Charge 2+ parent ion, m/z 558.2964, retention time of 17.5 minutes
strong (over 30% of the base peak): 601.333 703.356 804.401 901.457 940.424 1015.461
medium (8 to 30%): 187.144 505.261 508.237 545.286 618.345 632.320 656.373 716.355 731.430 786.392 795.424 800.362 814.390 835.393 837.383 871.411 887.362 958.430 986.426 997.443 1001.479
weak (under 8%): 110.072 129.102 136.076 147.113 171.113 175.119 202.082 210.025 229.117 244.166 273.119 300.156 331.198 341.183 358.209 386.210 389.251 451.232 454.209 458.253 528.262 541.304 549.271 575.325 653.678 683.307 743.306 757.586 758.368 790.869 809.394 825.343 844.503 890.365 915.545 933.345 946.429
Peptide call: TLPTASPLC(+57.02)R
ID confidence: 0.99
Mods: carbamidomethylation on C9
Molecular formula: C47H82N14O15S
Calculated mass: 1114.5805 Da
Precursor mass error: -2.0 ppm
Explained intensity: 37%
From protein: Uncharacterized protein (PPAR00522_LOCUS418, A0A7S0UNZ0)
Measured neutral mass: 1114.578 Da
Peak annotations: 175.119 = y1; 187.144 = a2; 451.232 = y8(2+); 528.262 = y4-NH3; 545.286 = y4; 632.320 = y5; 703.356 = y6; 786.392 = y7-H2O; 804.401 = y7; 901.457 = y8
Probable second peptide in the scan: IDAVDPDTIR (2+, m/z 557.79): 229.117 = b2; 300.156 = b3; 389.251 = y3; 601.333 = y5; 716.355 = y6

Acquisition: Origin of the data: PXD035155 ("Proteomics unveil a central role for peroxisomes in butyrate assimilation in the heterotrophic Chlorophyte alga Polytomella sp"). Sample organism: Polytomella sp. SAG 198.80. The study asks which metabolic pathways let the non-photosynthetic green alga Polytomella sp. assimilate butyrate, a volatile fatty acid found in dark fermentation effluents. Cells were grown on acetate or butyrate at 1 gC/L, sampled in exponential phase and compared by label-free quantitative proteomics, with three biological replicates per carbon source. Proteins were subjected to digestion with trypsin. Instrument used: Q Exactive HF.